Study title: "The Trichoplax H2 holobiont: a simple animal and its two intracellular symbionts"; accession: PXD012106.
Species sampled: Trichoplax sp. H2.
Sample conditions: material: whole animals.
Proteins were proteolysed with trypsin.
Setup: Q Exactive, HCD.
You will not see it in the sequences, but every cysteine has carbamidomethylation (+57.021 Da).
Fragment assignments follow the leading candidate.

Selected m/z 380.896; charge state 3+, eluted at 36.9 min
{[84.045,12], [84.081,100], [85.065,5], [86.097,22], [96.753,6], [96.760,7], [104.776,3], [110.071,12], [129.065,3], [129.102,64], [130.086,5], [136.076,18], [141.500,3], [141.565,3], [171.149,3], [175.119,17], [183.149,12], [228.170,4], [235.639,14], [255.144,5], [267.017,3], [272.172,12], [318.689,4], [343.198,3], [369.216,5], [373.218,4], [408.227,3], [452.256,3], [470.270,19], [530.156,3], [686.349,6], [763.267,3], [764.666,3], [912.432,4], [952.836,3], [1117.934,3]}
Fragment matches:
| m/z | ion |
|---|---|
| 84.081 | imm. K-NH3 |
| 470.270 | y4 |
| 175.119 | y1 |
| 235.639 | y4²⁺ |
| 272.172 | y2 |
| 686.349 | y6 |
| 255.144 | y2-NH3 |
| 228.170 | b2 |
| 373.218 | y3 |
| 452.256 | y4-H2O |
| 343.198 | VKD internal |
Best match: KVVKDTPTPR
How sure: 0.99
Modified residues: none
Molecular formula: C50H89N15O15
Intensity explained: 47%
From protein: LEM-like domain-containing protein (TRIADDRAFT_52400, B3RIA0)